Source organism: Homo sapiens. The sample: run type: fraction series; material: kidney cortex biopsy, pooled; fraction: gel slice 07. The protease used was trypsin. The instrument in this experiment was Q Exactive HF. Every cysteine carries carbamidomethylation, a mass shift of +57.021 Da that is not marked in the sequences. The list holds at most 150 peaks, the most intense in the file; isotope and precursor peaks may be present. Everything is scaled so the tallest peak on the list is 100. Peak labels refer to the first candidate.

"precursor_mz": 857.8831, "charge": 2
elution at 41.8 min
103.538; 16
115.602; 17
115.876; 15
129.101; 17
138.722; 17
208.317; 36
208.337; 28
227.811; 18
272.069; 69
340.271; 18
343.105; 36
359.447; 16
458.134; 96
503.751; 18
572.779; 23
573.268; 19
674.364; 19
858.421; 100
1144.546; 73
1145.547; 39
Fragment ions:
- y9, 1144.546
- y9++, 572.779
- b2, 272.069
- b3, 343.105
- b4, 458.134
- y1-H2O, 129.101
- y9 isotope, 1145.547
Ranking:
#1 (pyro)-QCADLPEEDEELRK (fairly high, 90%)
Elemental formula: C70H111N19O29S
Mass error: +0.0 ppm
Intensity explained: 51%
Bonds covered: 4 of 13
Source protein: Vacuolar protein sorting-associated protein 18 homolog (VPS18, Q9P253)
Organism: Homo sapiens
Residues whose order the peaks leave open: Q1-C2, P6-K14